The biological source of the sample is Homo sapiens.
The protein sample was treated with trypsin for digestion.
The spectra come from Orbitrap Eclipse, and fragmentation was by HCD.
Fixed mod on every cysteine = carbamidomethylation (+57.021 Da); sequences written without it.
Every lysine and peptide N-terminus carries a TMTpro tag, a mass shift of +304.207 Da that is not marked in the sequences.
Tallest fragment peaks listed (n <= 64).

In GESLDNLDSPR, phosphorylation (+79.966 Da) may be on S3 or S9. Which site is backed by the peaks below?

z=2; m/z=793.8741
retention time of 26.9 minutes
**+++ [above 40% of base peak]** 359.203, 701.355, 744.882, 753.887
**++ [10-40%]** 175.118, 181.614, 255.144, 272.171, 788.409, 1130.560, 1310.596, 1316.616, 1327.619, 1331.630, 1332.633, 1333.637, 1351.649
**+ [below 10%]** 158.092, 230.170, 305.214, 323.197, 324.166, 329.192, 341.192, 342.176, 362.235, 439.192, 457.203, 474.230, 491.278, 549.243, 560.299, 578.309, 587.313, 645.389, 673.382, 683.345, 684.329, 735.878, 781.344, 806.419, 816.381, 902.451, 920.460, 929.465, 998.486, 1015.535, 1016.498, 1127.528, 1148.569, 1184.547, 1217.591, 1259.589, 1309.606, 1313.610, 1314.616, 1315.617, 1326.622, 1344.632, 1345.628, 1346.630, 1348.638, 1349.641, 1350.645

It sits on S3: GES(+79.97)LDNLDSPR. With the modification on S3 there is a fit to y3 at 359.203, y6 at 701.355 and y8 at 929.465; with it on S9 there is not.

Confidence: secure
Interpreted peaks: y1-NH3 158.092, y1 175.118, y2-NH3 255.144, y2 272.171, intact tag 305.214, y3-H2O 341.192, y3-NH3 342.176, y3 359.203, b1 362.235, y4-NH3 457.203, y4 474.230, b2 491.278, b3-H3PO4 560.299, y5 587.313, b4-H3PO4 673.382, y6-H2O 683.345, y6-NH3 684.329, y6 701.355, precursor-H3PO4^2 744.882, b5-H3PO4 788.409, y7 816.381, b6-H3PO4 902.451, y8 929.465, y9-H3PO4 998.486, b7-H3PO4 1015.535, y10-H3PO4 1127.528, b8-H3PO4 1130.560, b9-H3PO4 1217.591